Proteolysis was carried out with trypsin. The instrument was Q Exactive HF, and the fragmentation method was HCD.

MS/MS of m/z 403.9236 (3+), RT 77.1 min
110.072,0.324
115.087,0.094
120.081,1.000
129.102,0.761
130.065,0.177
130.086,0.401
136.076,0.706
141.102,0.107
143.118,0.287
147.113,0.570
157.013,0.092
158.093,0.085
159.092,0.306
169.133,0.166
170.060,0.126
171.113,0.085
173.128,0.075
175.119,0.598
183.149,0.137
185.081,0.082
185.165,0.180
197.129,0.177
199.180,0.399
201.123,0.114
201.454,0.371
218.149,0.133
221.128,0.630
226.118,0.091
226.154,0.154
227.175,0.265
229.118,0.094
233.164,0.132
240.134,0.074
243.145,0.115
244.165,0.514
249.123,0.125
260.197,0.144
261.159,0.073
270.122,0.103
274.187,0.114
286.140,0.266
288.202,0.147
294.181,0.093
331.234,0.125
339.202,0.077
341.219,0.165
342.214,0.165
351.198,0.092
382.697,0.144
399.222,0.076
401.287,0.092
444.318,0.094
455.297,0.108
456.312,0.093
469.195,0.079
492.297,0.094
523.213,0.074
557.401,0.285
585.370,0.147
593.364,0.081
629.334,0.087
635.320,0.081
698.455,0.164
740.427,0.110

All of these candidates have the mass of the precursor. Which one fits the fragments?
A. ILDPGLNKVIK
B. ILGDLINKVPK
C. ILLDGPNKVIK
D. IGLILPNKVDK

ILGDLINKVPK, choice B. Count the b and y ions that match: 4 for A, 7 for B, 5 for C and 2 for D.

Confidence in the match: near certain, 99%
Fragment annotation: 129.102 [y1-H2O], 147.113 [y1], 244.165 [y2], 130.086 [y1-NH3], 199.180 [a2], 286.140 [int LGD], 227.175 [b2], 341.219 [y6-NH3²⁺], 342.214 [int NKV], 698.455 [y6], 226.154 [y2-H2O], 585.370 [y5], 455.297 [int INKV], 492.297 [y9²⁺], 399.222 [b4]